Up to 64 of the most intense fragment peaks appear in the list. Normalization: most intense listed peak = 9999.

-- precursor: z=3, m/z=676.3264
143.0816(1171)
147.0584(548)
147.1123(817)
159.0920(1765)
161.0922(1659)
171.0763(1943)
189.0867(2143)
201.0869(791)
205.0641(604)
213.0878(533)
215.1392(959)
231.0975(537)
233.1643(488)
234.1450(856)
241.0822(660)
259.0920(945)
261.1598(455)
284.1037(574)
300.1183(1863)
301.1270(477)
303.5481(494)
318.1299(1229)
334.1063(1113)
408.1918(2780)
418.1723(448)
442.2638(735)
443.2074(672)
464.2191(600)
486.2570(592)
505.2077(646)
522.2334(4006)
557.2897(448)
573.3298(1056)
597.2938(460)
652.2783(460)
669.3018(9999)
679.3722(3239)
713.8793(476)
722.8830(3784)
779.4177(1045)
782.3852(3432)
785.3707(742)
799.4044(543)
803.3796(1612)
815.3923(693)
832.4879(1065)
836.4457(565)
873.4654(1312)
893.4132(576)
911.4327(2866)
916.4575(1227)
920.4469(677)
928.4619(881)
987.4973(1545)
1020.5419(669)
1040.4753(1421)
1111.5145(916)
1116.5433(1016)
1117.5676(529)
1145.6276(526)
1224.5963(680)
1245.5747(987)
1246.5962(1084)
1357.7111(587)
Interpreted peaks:
m/z 147.1123: y1 +K
m/z 234.1450: y2 +S
m/z 408.1918: y3 +C(pam)
m/z 522.2334: y4 +N
m/z 669.3018: y5 +F
m/z 782.3852: y6 +I
m/z 911.4327: y7 +E
m/z 1040.4753: y8 +E
m/z 1111.5145: y9 +A
m/z 1224.5963: y10 +L
m/z 189.0867: b2 +ST
m/z 318.1299: b3 +E
m/z 803.3796: b7
m/z 916.4575: b8 +L
m/z 987.4973: b9 +A
m/z 1116.5433: b10 +E
m/z 1245.5747: b11 +E
m/z 505.2077: y4-NH3
m/z 652.2783: y5-NH3
m/z 893.4132: y7-H2O
m/z 171.0763: b2-H2O
m/z 300.1183: b3-H2O
m/z 785.3707: b7-H2O
m/z 161.0922: a2
m/z 201.0869: AE internal
m/z 213.0878: TE-H2O internal
m/z 231.0975: TE internal
m/z 233.1643: IF-CO internal
m/z 241.0822: EE-H2O internal
m/z 259.0920: EE internal
m/z 261.1598: IF internal
m/z 442.2638: KELA internal
m/z 486.2570: ELDK internal
Candidates:
1) STELDKELAEEIFNC(pam)SK, confident
Chemical formula: C86H139N21O33S
Error: +0.4 ppm
Bond coverage: 12 of 16
Source protein: Uridine phosphorylase (UPP2, A0AAF6DLQ4)
Neutral mass: 2025.957 Da

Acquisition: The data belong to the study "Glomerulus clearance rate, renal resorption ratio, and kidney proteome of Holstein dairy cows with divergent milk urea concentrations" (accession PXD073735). The sample was prepared from Bos taurus. Experimental condition: strain: German Holstein; material: kidney cortex and medulla; medium: total mixed ration, 15% crude protein. The proteins had been digested by trypsin. Analysis was carried out on Q Exactive HF.